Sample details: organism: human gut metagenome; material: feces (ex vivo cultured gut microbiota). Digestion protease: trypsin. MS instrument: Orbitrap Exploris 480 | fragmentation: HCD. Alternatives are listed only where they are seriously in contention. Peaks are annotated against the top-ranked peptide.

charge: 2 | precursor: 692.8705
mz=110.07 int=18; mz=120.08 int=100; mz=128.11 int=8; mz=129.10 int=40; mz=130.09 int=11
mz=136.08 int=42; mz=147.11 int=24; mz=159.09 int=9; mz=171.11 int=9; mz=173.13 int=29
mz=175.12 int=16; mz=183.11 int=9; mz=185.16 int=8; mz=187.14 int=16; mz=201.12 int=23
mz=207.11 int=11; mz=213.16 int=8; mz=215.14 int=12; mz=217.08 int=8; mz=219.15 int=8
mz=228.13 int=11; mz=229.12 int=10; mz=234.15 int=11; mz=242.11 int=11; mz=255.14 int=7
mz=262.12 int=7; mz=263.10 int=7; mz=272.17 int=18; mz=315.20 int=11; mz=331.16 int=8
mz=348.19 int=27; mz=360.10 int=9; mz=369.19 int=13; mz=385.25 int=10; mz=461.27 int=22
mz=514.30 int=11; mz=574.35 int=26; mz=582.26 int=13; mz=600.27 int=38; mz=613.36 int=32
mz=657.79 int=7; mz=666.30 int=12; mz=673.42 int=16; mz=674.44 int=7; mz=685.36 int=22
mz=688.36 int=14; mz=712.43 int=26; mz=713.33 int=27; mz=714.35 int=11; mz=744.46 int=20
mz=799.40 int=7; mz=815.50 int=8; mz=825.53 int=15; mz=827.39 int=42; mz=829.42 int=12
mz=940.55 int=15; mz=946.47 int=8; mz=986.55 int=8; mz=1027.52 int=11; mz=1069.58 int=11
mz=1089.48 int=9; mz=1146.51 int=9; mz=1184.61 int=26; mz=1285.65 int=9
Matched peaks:
- y1, 175.12
- y2, 272.17
- y3, 385.25
- y4, 514.30
- y5, 613.36
- y6, 712.43
- y7, 825.53
- y8, 940.55
- y9, 1069.58
- y10, 1184.61
- y11, 1285.65
- b2, 201.12
- y2-NH3, 255.14
- b2-H2O, 183.11
- a2, 173.13
- internal-DED, 360.10
Leading candidate: VTDEDLVVEIPR
Confidence in the match: 0.99
Modified residues: none
Explained intensity: 25%
Cleavages seen: 11 of 11
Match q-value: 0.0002
Observed mass: 1383.726 Da
Further peaks fit a co-eluting peptide: RPDGSSINFDGNAAVLLNSK, 3+, precursor 692.35. Ions: y1 147.11, y3 348.19, b3 369.19, y4 461.27, y5 574.35, b6 600.27, y6 673.42, y7 744.46, b8 827.39, y10 986.55, b11 1146.51